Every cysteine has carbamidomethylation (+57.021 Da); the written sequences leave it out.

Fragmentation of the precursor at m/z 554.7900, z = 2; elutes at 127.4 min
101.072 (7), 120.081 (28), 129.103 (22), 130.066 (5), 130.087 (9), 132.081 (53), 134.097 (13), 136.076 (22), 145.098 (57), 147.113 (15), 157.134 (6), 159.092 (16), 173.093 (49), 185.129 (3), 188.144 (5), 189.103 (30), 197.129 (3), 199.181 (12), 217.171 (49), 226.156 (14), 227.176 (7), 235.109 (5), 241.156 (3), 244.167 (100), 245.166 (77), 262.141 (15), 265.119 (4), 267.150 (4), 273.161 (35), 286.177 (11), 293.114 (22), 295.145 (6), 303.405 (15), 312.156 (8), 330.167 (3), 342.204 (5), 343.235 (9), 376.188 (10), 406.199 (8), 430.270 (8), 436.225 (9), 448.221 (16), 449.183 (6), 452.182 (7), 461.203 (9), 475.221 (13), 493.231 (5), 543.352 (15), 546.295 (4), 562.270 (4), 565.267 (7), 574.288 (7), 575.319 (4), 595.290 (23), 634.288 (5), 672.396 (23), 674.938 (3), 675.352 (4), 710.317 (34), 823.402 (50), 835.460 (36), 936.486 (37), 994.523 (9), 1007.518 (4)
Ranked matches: {"TAILDFWDK": "99%"}
Mods: none | Molecular formula: C53H77N11O15 | Calculated monoisotopic mass: 1107.5601 Da | Intensity explained: 37% | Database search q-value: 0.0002 | Neutral mass: 1107.565 Da | Stretches of unproven order: none
Peak annotations:
immonium F: 120.081
y1-H2O+: 129.103
y1-NH3+: 130.087
a2+: 145.098
y1+: 147.113
immonium W: 159.092
b2+: 173.093
y2+: 262.141
b3+: 286.177
internal ILD: 342.204
internal LDF: 376.188
y3+: 448.221
internal DFW: 449.183
internal LDFW: 562.270
y4+: 595.290
y5+: 710.317
y6+: 823.402
y7+: 936.486
y8+: 1007.518

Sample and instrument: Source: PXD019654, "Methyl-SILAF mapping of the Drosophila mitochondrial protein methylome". The sample originates from Drosophila melanogaster. The digesting enzyme was trypsin. Precursor fragmentation: HCD.